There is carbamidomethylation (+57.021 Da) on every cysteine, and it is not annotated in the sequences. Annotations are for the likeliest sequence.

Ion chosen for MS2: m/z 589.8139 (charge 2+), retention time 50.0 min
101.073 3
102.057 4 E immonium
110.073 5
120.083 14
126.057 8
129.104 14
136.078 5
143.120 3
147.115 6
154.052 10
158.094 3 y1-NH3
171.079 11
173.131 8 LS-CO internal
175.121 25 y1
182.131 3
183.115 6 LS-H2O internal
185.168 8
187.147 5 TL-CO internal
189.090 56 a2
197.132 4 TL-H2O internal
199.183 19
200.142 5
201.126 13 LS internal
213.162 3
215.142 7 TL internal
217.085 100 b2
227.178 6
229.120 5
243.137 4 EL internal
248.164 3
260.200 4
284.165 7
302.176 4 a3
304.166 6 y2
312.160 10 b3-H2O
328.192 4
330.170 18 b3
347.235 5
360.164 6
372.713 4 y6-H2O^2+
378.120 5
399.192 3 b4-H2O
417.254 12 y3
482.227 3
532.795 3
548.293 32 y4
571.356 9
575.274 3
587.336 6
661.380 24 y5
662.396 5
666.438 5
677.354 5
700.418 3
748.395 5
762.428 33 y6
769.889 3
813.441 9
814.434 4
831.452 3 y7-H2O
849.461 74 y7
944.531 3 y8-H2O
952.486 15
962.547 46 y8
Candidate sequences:
  SELSTLMIER | 90%
PTMs: none
Precursor error: +10.1 ppm
Intensity explained: 68%
Bonds covered: 8 of 9
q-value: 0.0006
Organism: Brochothrix thermosphacta
Measured neutral mass: 1177.613 Da

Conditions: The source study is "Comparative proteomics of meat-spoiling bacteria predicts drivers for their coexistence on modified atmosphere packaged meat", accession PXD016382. Digestion of the proteins employed trypsin. Spectra were acquired by HCD fragmentation; the instrument was Q Exactive HF-X.